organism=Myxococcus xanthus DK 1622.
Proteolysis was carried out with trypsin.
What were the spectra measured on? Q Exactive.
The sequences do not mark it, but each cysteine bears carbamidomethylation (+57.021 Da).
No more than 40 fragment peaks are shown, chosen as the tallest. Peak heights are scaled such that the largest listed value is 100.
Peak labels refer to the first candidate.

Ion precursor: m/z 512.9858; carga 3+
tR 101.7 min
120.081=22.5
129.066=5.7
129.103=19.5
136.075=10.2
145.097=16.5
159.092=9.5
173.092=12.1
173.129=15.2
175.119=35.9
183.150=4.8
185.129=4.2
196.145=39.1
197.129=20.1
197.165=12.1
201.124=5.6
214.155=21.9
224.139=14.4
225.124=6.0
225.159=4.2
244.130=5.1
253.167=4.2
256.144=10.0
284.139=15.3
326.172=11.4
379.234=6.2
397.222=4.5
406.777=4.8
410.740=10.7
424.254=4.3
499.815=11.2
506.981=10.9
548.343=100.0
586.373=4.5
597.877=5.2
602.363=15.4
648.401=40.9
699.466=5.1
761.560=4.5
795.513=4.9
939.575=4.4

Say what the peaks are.
y1 = 175.12, y5 = 586.37, y6 = 699.47, y7^2+ = 406.78, y8^2+ = 499.82, y9^2+ = 548.34, y10^2+ = 597.88, y11^2+ = 648.40, y7-NH3 = 795.51, b2-H2O = 224.14, b2-NH3 = 225.12, b3-NH3 = 326.17, b4-H2O = 424.25, a2 = 214.16, precursor-H2O^3+ = 506.98, internal TV-CO = 173.13, internal LA = 185.13, internal VP = 197.13, internal TV = 201.12, internal PW-CO = 256.14, internal PW = 284.14, internal PWL = 397.22, imm W = 159.09

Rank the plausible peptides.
{"QLTVPWLLALARR": "99%"}

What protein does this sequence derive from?
Uncharacterized protein (MXAN_0144, Q1DFZ6), residues 554 to 566.

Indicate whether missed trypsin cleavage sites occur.
1, namely after R12.

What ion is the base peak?
m/z 548.343 corresponds to y9^2+, i.e. the last 9 residues (PWLLALARR), charge 2+.

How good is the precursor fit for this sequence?
The error is +3.6 ppm relative to the theoretical m/z of 512.9839.